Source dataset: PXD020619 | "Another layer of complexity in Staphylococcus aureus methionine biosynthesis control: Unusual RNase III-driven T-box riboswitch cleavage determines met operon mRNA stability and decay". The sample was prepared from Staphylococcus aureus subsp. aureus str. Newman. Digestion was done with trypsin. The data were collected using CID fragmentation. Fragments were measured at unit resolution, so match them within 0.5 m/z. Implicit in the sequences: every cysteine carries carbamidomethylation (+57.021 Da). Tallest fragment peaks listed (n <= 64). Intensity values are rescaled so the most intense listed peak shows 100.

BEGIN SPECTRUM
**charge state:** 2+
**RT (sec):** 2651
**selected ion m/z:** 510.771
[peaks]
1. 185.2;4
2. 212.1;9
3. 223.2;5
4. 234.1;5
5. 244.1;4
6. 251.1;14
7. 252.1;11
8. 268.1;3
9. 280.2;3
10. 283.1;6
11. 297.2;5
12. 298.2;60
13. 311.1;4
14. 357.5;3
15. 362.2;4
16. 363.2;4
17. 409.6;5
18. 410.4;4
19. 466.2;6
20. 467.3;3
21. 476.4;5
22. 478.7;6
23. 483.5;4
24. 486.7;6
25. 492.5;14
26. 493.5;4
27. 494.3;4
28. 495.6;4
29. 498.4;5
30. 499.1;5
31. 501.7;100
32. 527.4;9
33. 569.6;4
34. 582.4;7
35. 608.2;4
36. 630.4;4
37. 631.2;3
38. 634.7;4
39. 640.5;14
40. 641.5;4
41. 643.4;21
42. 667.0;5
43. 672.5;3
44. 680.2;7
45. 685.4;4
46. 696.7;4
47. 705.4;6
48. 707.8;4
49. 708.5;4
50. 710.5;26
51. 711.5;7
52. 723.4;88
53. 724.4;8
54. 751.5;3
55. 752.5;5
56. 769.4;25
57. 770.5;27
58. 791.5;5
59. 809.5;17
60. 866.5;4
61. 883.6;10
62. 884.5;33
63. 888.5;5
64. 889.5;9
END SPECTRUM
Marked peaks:
- y(2), 212.1
- y(4), 527.4
- y(5), 640.5
- y(6), 769.4
- y(7), 884.5
- b(6), 809.5
- y(6)-H2O, 751.5
- y(6)-NH3, 752.5
- b(2)-H2O, 234.1
- b(4)-H2O, 476.4
- b(6)-H2O, 791.5
- prec-H2O^2, 501.7
- y(5) iso1, 641.5
Sequences that fit:
- K[Label:13C(6)15N(2)]DEIWEGK[Label:13C(6)15N(2)], 0.99
Mods: a heavy SILAC label on K1 and a heavy SILAC label on K8 | Calculated mass: 1019.5259 Da | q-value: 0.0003 | Protein's organism: Staphylococcus aureus | Measured neutral mass: 1019.527 Da